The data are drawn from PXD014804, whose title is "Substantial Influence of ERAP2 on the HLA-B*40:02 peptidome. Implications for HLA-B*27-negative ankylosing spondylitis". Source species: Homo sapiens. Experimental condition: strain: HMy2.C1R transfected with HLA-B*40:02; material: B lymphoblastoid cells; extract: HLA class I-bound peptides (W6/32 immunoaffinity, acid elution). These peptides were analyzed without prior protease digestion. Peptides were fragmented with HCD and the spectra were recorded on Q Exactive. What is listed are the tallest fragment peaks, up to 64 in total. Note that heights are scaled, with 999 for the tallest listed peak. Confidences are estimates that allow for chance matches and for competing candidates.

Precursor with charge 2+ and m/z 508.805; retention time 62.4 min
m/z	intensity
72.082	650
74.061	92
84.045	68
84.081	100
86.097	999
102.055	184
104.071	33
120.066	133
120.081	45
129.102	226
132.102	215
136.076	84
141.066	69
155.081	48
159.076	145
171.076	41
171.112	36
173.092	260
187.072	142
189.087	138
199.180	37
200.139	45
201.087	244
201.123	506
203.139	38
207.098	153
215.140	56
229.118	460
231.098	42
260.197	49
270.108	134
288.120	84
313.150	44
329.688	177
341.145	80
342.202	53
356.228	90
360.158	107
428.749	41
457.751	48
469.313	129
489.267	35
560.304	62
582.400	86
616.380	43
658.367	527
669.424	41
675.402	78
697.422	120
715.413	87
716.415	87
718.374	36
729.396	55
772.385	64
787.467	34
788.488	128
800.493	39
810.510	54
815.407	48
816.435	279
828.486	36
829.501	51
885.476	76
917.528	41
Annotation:
120.066  y1
207.098  y2
675.402  y6
788.488  y7
917.528  y8
229.118  b2
342.202  b3
697.422  b6
810.510  b7
102.055  y1-H2O
189.087  y2-H2O
329.688  y6-NH3++
201.123  a2
356.228  int INK
469.313  int INKI
72.082  imm(V)
74.061  imm(T)
84.045  imm(E-H2O)
84.081  imm(K-NH3)
86.097  imm(L/I)
Call: VEINKIIST (confidence 55%); else VELLKNIST (confidence 45%)
Measured neutral mass: 1015.595 Da